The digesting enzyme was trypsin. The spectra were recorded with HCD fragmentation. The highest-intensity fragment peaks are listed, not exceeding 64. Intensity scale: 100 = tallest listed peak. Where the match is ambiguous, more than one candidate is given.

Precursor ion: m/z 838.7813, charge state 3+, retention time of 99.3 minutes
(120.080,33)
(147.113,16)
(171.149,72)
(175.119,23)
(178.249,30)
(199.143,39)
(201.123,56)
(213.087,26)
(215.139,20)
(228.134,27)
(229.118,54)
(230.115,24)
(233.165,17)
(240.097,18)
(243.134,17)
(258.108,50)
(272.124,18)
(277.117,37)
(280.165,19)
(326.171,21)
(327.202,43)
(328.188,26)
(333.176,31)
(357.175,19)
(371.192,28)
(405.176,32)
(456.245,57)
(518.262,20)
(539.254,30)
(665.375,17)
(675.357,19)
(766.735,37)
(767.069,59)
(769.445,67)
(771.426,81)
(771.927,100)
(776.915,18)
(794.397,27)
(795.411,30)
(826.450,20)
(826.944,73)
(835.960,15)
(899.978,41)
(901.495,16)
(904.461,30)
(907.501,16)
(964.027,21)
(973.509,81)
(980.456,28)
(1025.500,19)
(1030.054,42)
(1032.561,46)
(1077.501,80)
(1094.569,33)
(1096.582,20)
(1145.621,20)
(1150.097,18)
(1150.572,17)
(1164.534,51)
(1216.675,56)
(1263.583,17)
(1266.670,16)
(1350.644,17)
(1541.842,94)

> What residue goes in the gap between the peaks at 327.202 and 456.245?
The separation is 129.043, consistent with glutamate (E) at residue mass 129.043.

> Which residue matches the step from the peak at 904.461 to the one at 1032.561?
Measured gap 128.100 versus residue mass 128.095: a match to lysine (K).

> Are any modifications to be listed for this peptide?
No modification to report.

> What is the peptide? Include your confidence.
1. VVQEIFEQPDIAIKDEITIGEK (0.99)

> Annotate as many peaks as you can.
147.113,y1
333.176,y3
904.461,y8
1032.561,y9
1216.675,y11
665.375,y12 2+
1541.842,y14
771.426,y14 2+
899.978,y16 2+
1030.054,y18 2+
1094.569,y19 2+
199.143,b2
327.202,b3
456.245,b4
973.509,b8
826.450,y15-H2O 2+
826.944,y15-NH3 2+
1150.097,y20-NH3 2+
171.149,a2
201.123,int(DI-CO)
213.087,int(PD)
215.139,int(IT)
228.134,int(VQ)
229.118,int(DI)
230.115,int(QE-CO)
240.097,int(QE-H2O)
243.134,int(EI)
258.108,int(QE)
277.117,int(FE)
326.171,int(PDI)
357.175,int(VQE)
371.192,int(QEI)
405.176,int(FEQ)
518.262,int(QEIF)
120.080,F immonium
771.927,y14 2+ isotope

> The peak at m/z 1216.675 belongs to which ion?
The ion observed at m/z 1216.675 is y11. It represents the last 11 residues (AIKDEITIGEK), charge 1+.